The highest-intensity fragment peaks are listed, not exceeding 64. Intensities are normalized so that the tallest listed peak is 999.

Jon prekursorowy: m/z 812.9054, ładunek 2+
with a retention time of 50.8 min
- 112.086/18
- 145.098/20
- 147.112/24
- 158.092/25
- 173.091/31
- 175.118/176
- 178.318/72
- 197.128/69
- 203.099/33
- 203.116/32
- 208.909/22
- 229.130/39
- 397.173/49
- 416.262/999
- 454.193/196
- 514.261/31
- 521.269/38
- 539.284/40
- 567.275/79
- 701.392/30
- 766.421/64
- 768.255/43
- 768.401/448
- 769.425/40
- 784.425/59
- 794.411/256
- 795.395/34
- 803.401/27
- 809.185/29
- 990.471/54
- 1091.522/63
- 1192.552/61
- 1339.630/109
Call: TAIFTTSDEQAEIAK
Assignment confidence: 90%
Formula: C70H113N17O27
Calculated mass: 1623.7992 Da
Cleavages seen: 6 of 14
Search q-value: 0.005
Identified fragments: 145.098 is a(2), 147.112 is y(1), 173.091 is b(2), 990.471 is y(9), 1091.522 is y(10), 1192.552 is y(11), 1339.630 is y(12)

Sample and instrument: The study covers Yarrowia lipolytica and Rhodotorula toruloides. The sample: strain: IFO0880; material: cells; method: label-free data-dependent acquisition, Orbitrap Fusion Lumos. The enzyme used for digestion was trypsin. The method of fragmentation was HCD.